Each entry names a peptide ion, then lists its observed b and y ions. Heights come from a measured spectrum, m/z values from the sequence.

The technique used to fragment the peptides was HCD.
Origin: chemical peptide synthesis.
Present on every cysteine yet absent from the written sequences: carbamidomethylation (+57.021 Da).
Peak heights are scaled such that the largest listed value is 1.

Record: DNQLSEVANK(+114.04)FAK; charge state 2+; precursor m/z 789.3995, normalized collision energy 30
147.113; 0.080 y1
218.150; 0.080 y2
230.077; 0.180 b2
358.136; 0.600 b3
365.218; 0.110 y3
471.220; 0.170 b4
554.293; 0.010 y9++
558.252; 0.040 b5
607.356; 0.070 y4
610.835; 0.010 y10++
674.865; 0.030 y11++
687.294; 0.030 b6
721.399; 0.170 y5
786.363; 0.030 b7
792.436; 0.430 y6
857.400; 0.010 b8
891.505; 0.300 y7
1020.547; 0.280 y8
1107.579; 1.000 y9
1213.581; 0.010 b10
1220.663; 0.330 y10
1348.722; 0.020 y11
1360.649; 0.010 b11

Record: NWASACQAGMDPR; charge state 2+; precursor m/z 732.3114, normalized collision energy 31
175.119; 0.050 y1
272.172; 1.000 y2
301.130; 0.270 b2
372.167; 0.150 b3
459.199; 0.030 b4
575.261; 0.050 y5
646.298; 0.050 y6
774.356; 0.050 y7
934.387; 0.080 y8
1005.424; 0.070 y9
1092.456; 0.190 y10
1163.493; 0.180 y11

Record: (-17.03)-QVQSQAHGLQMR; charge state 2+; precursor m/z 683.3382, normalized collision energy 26
175.119; 0.220 y1
211.108; 0.110 b2
306.159; 0.120 y2
339.166; 0.570 b3
371.195; 0.080 y6++
406.713; 0.080 y7++
426.198; 0.180 b4
434.218; 0.270 y3
470.743; 0.080 y8++
514.259; 0.470 y9++
547.302; 0.180 y4
554.257; 0.160 b5
578.288; 0.260 y10++
604.324; 1.000 y5
625.294; 0.390 b6
741.382; 1.000 y6
762.353; 0.530 b7
812.420; 0.680 y7
819.374; 0.160 b8
932.458; 0.170 b9
940.478; 0.170 y8
1027.510; 0.290 y9
1060.517; 0.130 b10
1191.557; 0.100 b11

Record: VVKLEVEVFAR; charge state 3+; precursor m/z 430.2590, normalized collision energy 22
175.119; 0.070 y1
197.116; 0.110 y3++
199.144; 0.160 b2
246.156; 0.210 y2
246.650; 0.160 y4++
285.186; 0.040 b5++
311.171; 0.020 y5++
327.239; 0.010 b3
334.721; 0.100 b6++
360.706; 0.040 y6++
393.224; 1.000 y3
399.242; 0.220 b7++
440.323; 0.020 b4
448.776; 0.030 b8++
492.293; 0.770 y4
545.816; 0.850 y9++
569.366; 0.280 b5
595.351; 0.560 y10++
621.336; 0.410 y5
668.434; 0.220 b6
720.404; 0.050 y6
797.477; 0.430 b7
849.446; 0.050 y7
896.545; 0.050 b8
962.531; 0.070 y8